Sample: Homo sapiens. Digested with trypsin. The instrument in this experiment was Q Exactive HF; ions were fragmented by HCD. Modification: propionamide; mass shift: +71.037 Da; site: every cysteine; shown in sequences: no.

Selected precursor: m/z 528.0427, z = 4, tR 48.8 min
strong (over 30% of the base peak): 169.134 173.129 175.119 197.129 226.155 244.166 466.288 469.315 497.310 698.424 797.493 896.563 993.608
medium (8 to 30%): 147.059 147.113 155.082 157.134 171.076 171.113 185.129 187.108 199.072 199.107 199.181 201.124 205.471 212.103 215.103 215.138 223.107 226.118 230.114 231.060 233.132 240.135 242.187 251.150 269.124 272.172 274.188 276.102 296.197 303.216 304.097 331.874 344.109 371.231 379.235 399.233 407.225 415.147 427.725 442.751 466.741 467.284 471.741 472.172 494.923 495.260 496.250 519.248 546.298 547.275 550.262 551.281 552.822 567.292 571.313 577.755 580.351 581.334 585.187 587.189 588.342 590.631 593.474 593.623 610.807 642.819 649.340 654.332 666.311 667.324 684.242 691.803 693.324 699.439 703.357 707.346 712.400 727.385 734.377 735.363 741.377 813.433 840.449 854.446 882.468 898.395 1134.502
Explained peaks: 147.113 y1 +K; 244.166 y2 +P; 469.315 y4 +PK; 698.424 y6 +TQ; 797.493 y7 +V; 896.563 y8 +V; 993.608 y9 +P; 497.310 y9^2+; 331.874 y9^3+; 242.187 b2 +IK; 371.231 b3 +E; 712.400 b6 +LNN; 813.433 b7 +T; 407.225 b7^2+; 226.155 y2-18; 552.822 y10-18^2+; 467.284 b4-17; 580.351 b5-18; 581.334 b5-17; 550.262 b9-17^2+; 296.197 internal PVV
Suggested sequence: IKELNNTCEPVVTQPKPK, secure, 99%
Elemental formula: C92H157N25O29S
Explained intensity: 38%
Bond coverage: 11 of 17
Protein: Heat shock protein 105 kDa (HSPH1, Q92598)
Protein positions: 789-806
Organism: Homo sapiens
Observed mass: 2108.142 Da